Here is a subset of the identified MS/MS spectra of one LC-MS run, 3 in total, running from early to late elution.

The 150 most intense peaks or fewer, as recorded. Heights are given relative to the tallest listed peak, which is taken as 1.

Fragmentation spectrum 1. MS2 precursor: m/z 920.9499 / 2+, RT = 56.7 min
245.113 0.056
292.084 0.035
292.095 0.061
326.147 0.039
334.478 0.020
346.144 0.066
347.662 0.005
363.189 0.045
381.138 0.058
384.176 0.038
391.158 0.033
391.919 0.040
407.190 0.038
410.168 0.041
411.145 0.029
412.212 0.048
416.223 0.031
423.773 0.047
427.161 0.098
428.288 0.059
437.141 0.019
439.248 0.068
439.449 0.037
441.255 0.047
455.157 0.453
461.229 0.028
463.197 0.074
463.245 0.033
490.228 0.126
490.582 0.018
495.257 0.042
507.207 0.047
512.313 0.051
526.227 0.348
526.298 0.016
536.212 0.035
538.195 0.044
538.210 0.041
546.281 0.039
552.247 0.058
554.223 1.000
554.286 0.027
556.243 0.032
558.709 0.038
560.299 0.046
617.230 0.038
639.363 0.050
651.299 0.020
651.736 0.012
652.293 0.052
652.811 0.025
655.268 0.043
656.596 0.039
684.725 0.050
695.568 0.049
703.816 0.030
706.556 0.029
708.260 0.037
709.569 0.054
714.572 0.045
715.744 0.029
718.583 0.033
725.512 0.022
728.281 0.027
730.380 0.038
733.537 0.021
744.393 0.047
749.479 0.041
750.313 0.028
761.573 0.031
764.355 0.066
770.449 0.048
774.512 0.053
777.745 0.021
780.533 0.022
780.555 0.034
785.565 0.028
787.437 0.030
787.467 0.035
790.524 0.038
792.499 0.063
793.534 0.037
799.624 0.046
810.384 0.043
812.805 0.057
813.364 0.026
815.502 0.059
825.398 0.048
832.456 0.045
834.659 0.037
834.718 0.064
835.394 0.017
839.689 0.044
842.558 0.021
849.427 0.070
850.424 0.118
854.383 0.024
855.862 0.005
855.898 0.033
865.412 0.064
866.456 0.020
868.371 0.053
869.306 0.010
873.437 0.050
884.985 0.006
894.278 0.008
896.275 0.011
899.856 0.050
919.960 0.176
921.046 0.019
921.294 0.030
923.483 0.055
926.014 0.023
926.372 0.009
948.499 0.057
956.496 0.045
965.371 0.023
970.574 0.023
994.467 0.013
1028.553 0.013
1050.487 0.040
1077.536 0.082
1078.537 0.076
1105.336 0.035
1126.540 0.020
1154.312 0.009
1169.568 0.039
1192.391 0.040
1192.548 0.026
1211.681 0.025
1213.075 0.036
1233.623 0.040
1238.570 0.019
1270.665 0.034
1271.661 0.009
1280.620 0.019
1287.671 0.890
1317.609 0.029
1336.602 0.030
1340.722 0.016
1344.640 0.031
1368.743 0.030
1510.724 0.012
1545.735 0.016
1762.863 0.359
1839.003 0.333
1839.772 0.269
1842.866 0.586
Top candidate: SGM[Oxidation]YVPIEVTVSTQEGK (highly likely, 90%)
Fragment annotation:
  554.223 b5
  1287.671 y12
  455.157 b4
  526.227 a5
  490.228 b5-CH4SO
  427.161 a4
  1077.536 y10
  1078.537 y10 isotope
  849.427 y8
  764.355 b7
  292.095 b3
  948.499 y9
  639.363 int. PIEVTV
  536.212 b5-H2O
  391.158 b4-CH4SO
  461.229 y4

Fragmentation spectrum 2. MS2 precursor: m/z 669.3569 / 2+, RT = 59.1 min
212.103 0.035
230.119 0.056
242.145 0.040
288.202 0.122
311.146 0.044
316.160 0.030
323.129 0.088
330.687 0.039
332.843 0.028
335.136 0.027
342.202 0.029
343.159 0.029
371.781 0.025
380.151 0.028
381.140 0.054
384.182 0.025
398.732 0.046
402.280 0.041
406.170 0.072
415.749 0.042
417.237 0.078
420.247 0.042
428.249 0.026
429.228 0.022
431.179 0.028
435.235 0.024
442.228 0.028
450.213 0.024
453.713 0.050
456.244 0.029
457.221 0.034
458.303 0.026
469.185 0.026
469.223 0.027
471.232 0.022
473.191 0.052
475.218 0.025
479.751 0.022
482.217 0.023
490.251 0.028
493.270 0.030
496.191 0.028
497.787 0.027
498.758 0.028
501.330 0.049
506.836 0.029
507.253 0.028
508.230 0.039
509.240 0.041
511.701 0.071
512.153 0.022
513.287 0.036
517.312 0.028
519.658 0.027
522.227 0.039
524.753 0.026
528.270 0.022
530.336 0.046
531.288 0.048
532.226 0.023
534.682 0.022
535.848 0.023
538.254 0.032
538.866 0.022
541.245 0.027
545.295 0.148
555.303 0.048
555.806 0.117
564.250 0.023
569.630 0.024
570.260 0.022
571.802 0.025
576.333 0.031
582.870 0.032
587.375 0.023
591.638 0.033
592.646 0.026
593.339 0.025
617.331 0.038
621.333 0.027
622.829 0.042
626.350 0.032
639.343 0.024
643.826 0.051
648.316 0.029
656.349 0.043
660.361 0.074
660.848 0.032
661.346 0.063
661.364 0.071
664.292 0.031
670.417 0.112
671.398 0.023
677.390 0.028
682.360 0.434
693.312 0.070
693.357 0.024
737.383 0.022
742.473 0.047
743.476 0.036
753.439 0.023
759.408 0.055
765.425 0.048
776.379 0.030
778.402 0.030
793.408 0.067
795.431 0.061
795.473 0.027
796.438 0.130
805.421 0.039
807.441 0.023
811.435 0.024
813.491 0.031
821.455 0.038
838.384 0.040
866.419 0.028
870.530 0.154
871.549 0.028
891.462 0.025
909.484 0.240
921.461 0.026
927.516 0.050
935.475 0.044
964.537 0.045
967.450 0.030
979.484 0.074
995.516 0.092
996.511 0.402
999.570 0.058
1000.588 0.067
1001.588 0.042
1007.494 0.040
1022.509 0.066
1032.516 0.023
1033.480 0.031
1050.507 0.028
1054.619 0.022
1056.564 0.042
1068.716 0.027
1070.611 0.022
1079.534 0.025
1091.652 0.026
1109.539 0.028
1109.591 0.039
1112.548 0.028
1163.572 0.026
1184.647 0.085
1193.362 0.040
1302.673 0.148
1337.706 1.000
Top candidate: DLLSNLHQEIR (almost certain, 99%)
Fragment annotation:
  1337.706 prec
  682.360 y5
  996.511 y8
  909.484 y7
  545.295 y4
  288.202 y2
  417.237 y3
  660.361 prec-H2O++
  979.484 y8-NH3
  793.408 b7
  795.431 y6
  555.303 y9++
  656.349 b6
  1109.591 y9
  660.848 prec-NH3++
  1033.480 b9-NH3
  778.402 y6-NH3
  776.379 b7-NH3
  342.202 b3
  490.251 y8-NH3++
  1050.507 b9
  498.758 y8++
  921.461 b8
  1163.572 b10
  891.462 y7-H2O
  1032.516 b9-H2O
  528.270 y4-NH3
  429.228 b4
Apparently also in the isolation window: DLSSEELAAFQK/2 at m/z 669.33, with y4 493.270, y6 677.390, y8 935.475, y9 1022.509, y10 1109.539

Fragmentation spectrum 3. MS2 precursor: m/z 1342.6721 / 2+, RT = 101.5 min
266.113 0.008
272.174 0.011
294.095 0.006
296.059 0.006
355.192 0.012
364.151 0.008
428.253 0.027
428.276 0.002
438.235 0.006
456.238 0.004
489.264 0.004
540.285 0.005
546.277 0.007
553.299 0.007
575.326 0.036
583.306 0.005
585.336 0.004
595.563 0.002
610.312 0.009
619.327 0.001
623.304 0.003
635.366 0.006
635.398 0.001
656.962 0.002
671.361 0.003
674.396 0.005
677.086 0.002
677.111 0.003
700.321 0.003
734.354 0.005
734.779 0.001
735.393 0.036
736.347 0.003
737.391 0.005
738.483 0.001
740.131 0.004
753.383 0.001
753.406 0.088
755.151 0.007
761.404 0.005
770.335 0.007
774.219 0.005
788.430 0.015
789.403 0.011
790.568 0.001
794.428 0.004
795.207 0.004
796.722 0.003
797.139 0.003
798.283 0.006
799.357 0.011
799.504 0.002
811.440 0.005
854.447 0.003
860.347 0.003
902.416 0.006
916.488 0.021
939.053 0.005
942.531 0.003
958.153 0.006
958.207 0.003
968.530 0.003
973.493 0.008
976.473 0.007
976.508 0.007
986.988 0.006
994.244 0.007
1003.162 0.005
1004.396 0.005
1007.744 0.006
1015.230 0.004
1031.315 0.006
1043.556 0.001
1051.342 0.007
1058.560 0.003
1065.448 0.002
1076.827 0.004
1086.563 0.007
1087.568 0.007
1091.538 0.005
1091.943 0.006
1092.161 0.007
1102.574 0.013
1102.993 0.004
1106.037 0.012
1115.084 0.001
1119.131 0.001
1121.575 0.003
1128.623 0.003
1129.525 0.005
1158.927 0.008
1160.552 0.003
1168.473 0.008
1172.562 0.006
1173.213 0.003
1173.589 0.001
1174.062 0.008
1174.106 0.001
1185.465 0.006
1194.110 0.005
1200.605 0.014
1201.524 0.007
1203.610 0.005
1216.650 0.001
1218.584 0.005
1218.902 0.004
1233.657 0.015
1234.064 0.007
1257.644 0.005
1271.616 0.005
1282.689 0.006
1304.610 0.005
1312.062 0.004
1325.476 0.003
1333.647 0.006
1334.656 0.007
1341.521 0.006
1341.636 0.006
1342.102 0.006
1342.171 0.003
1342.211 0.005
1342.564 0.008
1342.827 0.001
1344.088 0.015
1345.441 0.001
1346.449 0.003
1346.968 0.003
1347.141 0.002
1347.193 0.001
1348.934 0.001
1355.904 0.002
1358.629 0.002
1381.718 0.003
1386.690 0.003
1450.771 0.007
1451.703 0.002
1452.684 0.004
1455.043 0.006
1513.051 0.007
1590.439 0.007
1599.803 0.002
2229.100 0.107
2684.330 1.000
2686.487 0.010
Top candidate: GIAVDPTVGYLFFSDWQNVFGVPR (highly likely, 90%)
Fragment annotation:
  2684.330 prec
  2229.100 y19
  753.406 b8
  575.326 y5
  735.393 b8-H2O
  428.253 y4
  916.488 y8
  788.430 y7
  1233.657 b12
  1102.574 y9
  355.192 int. PTVG
  1106.037 y19-H2O++
  272.174 y2
  973.493 b10
  1086.563 b11
  553.299 b6
  1087.568 b11 isotope
  1333.647 prec-H2O++
  438.235 b5-H2O
  1172.562 y20++
  674.396 y6
  1304.610 y11
  456.238 b5
  1451.703 y12

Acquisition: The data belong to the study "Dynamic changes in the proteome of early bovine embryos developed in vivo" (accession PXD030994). The analysed material came from Bos taurus. The study follows proteome changes across preimplantation development of bovine embryos produced in vivo in superovulated, inseminated donor cows. Pools of embryos at successive stages (8-12 cell, morula, compact morula, blastocyst in these runs) were compared by label-free spectral counting, with pairwise comparisons between consecutive stages. Sample details: strain: Holstein (donor dams); material: pooled embryos; setting: developed in vivo; time: blastocyst. Protein cleavage by trypsin. Mass spectrometer used: timsTOF Pro.